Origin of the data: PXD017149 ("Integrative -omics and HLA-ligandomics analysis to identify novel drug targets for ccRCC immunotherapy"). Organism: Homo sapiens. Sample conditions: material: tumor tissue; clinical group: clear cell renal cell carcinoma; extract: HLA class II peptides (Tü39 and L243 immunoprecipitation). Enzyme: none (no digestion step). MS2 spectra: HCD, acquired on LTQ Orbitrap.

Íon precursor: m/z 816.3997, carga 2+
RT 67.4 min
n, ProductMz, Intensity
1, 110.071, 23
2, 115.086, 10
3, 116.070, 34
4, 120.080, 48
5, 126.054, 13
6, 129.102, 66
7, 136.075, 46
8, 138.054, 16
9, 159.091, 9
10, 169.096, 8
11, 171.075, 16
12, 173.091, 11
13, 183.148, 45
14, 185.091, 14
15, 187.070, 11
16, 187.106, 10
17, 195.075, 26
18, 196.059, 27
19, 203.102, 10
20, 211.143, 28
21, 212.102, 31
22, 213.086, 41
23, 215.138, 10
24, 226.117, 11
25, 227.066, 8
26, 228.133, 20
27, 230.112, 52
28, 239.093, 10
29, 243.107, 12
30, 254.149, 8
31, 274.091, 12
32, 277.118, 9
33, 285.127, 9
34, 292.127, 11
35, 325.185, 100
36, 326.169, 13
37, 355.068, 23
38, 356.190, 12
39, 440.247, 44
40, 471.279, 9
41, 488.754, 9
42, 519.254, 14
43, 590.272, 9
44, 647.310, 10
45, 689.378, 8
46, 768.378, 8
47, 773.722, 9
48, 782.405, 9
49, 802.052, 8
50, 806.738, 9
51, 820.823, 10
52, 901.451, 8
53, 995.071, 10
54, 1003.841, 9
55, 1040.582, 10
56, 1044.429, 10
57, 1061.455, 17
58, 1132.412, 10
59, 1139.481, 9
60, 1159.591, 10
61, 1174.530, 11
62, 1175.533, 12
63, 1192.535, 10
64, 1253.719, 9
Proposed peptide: INQYQSDETLPINP (almost certain)
Mods: none; Chemical formula: C71H110N18O26; Precursor mass error: +0.6 ppm; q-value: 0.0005; Protein's organism: Homo sapiens; Precursor neutral mass: 1630.785 Da; Order not fixed by the main ion series: I1-N2, S6-L10, P11-I12
Marked peaks: 325.19 = y3-H2O, 230.11 = y2, 136.08 = imm(Y), 440.25 = y4, 213.09 = y2-NH3, 116.07 = y1, 212.10 = y2-H2O, 228.13 = b2, 1061.46 = b9-H2O, 519.25 = b4, 326.17 = y3-NH3, 356.19 = b3, 1175.53 = b10-H2O 13C, 1174.53 = b10-H2O, 647.31 = b5, 1192.54 = b10